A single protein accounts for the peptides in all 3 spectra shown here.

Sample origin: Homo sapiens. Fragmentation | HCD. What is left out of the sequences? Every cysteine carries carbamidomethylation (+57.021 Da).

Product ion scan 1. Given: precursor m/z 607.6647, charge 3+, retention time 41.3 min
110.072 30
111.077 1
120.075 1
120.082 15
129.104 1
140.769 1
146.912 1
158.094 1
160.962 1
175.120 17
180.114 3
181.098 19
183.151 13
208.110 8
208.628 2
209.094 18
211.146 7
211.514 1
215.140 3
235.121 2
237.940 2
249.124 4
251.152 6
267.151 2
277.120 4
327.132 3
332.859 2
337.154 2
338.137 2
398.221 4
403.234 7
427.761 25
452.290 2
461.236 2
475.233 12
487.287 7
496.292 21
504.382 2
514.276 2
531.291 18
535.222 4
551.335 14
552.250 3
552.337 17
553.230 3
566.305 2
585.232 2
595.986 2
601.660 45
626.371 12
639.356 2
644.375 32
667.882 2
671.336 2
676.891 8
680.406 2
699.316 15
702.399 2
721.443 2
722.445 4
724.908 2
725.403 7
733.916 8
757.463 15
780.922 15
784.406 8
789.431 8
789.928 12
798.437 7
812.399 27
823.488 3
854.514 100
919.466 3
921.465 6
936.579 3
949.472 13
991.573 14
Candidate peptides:
1) QPENTFLHPIIQIDR: very high, 99%
Fragment annotation: 175.120 is y1 +R | 403.234 is y3 +ID | 531.291 is y4 +Q | 644.375 is y5 +I | 757.463 is y6 +I | 854.514 is y7 +P | 427.761 is y7(2+) | 991.573 is y8 +H | 496.292 is y8(2+) | 626.371 is y10(2+) +FL | 676.891 is y11(2+) +T | 733.916 is y12(2+) +N | 798.437 is y13(2+) +E | 158.094 is y1-NH3 | 487.287 is y8-H2O(2+) | 667.882 is y11-H2O(2+) | 724.908 is y12-H2O(2+) | 725.403 is y12-NH3(2+) | 789.431 is y13-H2O(2+) | 789.928 is y13-NH3(2+) | 208.110 is b2-H2O | 209.094 is b2-NH3 | 337.154 is b3-H2O | 338.137 is b3-NH3 | 552.250 is b5-H2O | 553.230 is b5-NH3 | 699.316 is b6-H2O | 812.399 is b7-H2O | 475.233 is b8-H2O(2+) | 601.660 is prec-H2O(3+) | 183.151 is PI-CO internal | 211.146 is PI internal | 235.121 is HP internal | 249.124 is TF internal | 251.152 is LH internal | 398.221 is FLH internal | 452.290 is PIIQ internal | 680.406 is PIIQID internal | 110.072 is Imm-H | 120.082 is Imm-F | 111.077 is Imm-H M+1

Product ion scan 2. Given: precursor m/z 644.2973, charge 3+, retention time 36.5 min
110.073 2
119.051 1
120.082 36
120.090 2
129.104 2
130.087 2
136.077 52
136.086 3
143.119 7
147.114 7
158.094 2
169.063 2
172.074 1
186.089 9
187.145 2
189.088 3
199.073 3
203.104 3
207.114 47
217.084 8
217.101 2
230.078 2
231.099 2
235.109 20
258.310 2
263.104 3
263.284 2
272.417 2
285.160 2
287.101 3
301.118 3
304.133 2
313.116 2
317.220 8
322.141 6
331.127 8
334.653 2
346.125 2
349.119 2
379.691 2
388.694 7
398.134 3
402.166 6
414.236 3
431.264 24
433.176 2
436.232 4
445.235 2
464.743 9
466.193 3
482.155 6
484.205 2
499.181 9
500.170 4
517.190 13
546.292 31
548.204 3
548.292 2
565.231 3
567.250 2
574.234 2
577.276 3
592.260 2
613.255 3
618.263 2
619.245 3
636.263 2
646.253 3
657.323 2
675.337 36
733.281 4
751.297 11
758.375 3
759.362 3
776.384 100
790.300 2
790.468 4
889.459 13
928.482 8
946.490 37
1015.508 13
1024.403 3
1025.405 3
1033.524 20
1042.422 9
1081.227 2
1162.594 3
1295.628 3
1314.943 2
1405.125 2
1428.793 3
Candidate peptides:
1) AYSENADFSGLTEDNGLK: very high, 99%
Fragment annotation: 147.114 is y1 +K | 317.220 is y3 +GL | 431.264 is y4 +N | 546.292 is y5 +D | 675.337 is y6 +E | 776.384 is y7 +T | 388.694 is y7(2+) | 889.459 is y8 +L | 445.235 is y8(2+) | 946.490 is y9 +G | 1033.524 is y10 +S | 1295.628 is y12 +DF | 235.109 is b2 +AY | 322.141 is b3 +S | 565.231 is b5 +EN | 636.263 is b6 +A | 751.297 is b7 +D | 1042.422 is b10 +FSG | 129.104 is y1-H2O | 130.087 is y1-NH3 | 414.236 is y4-NH3 | 657.323 is y6-H2O | 758.375 is y7-H2O | 759.362 is y7-NH3 | 379.691 is y7-H2O(2+) | 436.232 is y8-H2O(2+) | 928.482 is y9-H2O | 464.743 is y9-H2O(2+) | 1015.508 is y10-H2O | 1162.594 is y11-H2O | 217.101 is b2-H2O | 304.133 is b3-H2O | 433.176 is b4-H2O | 548.204 is b5-NH3 | 618.263 is b6-H2O | 619.245 is b6-NH3 | 733.281 is b7-H2O | 1024.403 is b10-H2O | 1025.405 is b10-NH3 | 207.114 is a2 | 158.094 is NA-CO internal | 172.074 is NG internal | 186.089 is NA internal | 189.088 is SE-CO internal | 199.073 is SE-H2O internal | 203.104 is TE-CO internal | 217.084 is SE internal | 230.078 is DN internal | 231.099 is TE internal | 263.104 is DF internal | 285.160 is NGL internal | 287.101 is DNG internal | 301.118 is NAD internal | 313.116 is SEN-H2O internal | 331.127 is SEN internal | 346.125 is TED internal | 402.166 is SENA internal | 120.082 is Imm-F | 136.077 is Imm-Y

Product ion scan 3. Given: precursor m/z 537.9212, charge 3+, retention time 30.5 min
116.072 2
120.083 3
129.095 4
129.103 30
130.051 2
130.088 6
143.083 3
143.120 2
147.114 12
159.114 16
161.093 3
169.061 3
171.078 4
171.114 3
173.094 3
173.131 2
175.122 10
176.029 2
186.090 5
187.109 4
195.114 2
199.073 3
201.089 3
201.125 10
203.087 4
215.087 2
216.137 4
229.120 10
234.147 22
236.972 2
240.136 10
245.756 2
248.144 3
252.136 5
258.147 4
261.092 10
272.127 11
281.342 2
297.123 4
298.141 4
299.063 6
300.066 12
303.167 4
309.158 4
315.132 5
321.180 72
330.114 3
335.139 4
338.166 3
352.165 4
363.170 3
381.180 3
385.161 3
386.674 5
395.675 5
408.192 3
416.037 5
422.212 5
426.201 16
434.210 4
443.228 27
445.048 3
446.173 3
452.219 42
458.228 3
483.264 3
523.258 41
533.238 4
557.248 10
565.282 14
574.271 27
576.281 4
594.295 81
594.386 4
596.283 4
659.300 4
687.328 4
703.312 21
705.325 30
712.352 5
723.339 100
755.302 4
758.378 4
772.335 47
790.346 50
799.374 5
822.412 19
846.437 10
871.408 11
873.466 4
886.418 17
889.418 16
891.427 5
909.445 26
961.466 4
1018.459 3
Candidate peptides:
1) KEGQMESVEAAMSSK: very high, 99%
Fragment annotation: 147.114 is y1 +K | 234.147 is y2 +S | 321.180 is y3 +S | 161.093 is y3(2+) | 452.219 is y4 +M | 523.258 is y5 +A | 594.295 is y6 +A | 723.339 is y7 +E | 822.412 is y8 +V | 909.445 is y9 +S | 258.147 is b2 +KE | 443.228 is b4 +GQ | 574.271 is b5 +M | 703.312 is b6 +E | 352.165 is b6(2+) | 790.346 is b7 +S | 395.675 is b7(2+) | 889.418 is b8 +V | 1018.459 is b9 +E | 129.103 is y1-H2O | 130.088 is y1-NH3 | 216.137 is y2-H2O | 303.167 is y3-H2O | 434.210 is y4-H2O | 576.281 is y6-H2O | 705.325 is y7-H2O | 891.427 is y9-H2O | 240.136 is b2-H2O | 298.141 is b3-NH3 | 426.201 is b4-NH3 | 557.248 is b5-NH3 | 772.335 is b7-H2O | 386.674 is b7-H2O(2+) | 871.408 is b8-H2O | 143.083 is AA internal | 159.114 is SV-CO internal | 173.094 is EA-CO internal | 186.090 is GQ internal | 187.109 is SV internal | 201.089 is EA internal | 201.125 is VE-CO internal | 203.087 is AM internal | 229.120 is VE internal | 261.092 is ME internal | 272.127 is EAA internal | 297.123 is EGQ-H2O internal | 315.132 is EGQ internal | 446.173 is EGQM internal

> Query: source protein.
Thyroxine-binding globulin (SERPINA7, P05543).

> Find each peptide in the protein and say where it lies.
KEGQMESVEAAMSSK (273-287), AYSENADFSGLTEDNGLK (328-345), QPENTFLHPIIQIDR (375-389).

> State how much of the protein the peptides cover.
Covered: 48 of 415 residues = 12%.